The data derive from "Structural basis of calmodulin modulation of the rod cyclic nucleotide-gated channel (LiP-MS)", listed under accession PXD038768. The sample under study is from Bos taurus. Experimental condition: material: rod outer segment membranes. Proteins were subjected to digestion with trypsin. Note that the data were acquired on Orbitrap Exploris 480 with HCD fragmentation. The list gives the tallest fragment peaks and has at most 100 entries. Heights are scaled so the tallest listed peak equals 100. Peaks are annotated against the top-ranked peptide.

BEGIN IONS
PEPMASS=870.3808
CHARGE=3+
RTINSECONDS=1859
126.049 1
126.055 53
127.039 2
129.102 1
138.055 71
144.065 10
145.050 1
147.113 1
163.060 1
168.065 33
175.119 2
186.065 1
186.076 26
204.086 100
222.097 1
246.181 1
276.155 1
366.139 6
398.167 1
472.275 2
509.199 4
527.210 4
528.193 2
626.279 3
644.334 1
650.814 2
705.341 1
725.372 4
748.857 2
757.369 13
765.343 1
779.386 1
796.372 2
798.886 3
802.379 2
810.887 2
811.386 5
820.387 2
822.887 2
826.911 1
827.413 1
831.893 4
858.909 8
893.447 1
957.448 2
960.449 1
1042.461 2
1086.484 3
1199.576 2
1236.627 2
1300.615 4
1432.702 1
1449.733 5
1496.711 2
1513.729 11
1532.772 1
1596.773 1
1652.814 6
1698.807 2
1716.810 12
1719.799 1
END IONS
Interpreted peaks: y1-H2O (129.102); HexNAc fragment (138.055); HexNAc fragment (144.065); y1 (147.113); HexNAc-2H2O (168.065); HexNAc-H2O (186.076); HexNAc (204.086); y2 (276.155); HexHexNAc (366.139); y4 (472.275); Hex2HexNAc (528.193); y11²⁺ (650.814); Y0²⁺ (757.369); y7-H2O (802.379); y7 (820.387); Y1²⁺ (858.909); y8-CH4SO (893.447); y8 (957.448); Y2²⁺ (960.449); b9 (1042.461); y9 (1086.484); y10 (1199.576); y11-CH4SO (1236.627); y11 (1300.615); Y0 (1513.729); Y1 (1716.810)
ID: N(+1095.40)VTLEHSNM(+15.99)PVEK
Confidence: 90%
Could also be: none
Modified residues: an N-glycan of composition HexNAc3Hex3 on N1 and oxidation on M9; Elemental formula: C105H173N21O53S; Calculated mass: 2608.1208 Da; Share of listed intensity explained: 72%; Bond coverage: 8 of 12; From protein: Embigin (EMB, A0AAA9T6P6)